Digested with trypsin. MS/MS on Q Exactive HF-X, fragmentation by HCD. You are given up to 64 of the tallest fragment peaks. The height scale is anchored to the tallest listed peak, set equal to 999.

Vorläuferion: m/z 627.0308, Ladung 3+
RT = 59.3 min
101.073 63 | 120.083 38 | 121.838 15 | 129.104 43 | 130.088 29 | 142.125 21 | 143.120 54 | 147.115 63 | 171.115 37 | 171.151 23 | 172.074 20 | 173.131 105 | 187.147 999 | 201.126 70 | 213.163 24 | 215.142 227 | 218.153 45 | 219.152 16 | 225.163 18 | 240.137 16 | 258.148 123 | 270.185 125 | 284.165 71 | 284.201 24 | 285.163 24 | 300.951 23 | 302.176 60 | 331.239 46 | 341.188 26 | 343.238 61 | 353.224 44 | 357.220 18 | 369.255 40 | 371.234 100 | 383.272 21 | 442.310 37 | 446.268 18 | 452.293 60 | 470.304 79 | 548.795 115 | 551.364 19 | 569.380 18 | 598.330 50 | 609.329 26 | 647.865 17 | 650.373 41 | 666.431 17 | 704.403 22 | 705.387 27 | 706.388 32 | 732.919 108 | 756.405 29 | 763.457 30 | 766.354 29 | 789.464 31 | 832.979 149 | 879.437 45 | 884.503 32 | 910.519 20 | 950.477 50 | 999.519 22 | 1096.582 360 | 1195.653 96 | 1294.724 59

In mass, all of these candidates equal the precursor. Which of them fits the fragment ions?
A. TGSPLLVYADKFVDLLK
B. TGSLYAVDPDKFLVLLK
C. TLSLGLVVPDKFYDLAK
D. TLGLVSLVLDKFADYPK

The answer is C. How many b and y ions match? 2 for A, 2 for B, 19 for C and 7 for D.

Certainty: 99%
Assigned peaks:
m/z 120.083: immonium F
m/z 129.104: y1-H2O
m/z 130.088: y1-NH3
m/z 143.120: int. LG-CO
m/z 147.115: y1
m/z 171.115: int. LG
m/z 187.147: a2
m/z 201.126: y2-NH3
m/z 213.163: int. LV
m/z 215.142: b2
m/z 218.153: y2
m/z 240.137: int. SLG-H2O
m/z 258.148: int. SLG
m/z 270.185: int. GLV
m/z 284.165: b3-H2O
m/z 284.201: int. LGL
m/z 302.176: b3
m/z 331.239: y3
m/z 341.188: int. PDK
m/z 369.255: int. GLVV
m/z 371.234: int. LSLG
m/z 383.272: int. LGLV
m/z 446.268: y4
m/z 548.795: y9 2+
m/z 598.330: y10 2+
m/z 609.329: y5
m/z 647.865: y11 2+
m/z 666.431: b7-H2O
m/z 704.403: y12 2+
m/z 732.919: y13 2+
m/z 756.405: y6
m/z 766.354: int. PDKFYD
m/z 789.464: y14 2+
m/z 832.979: y15 2+
m/z 884.503: y7
m/z 1096.582: y9
m/z 1195.653: y10
m/z 1294.724: y11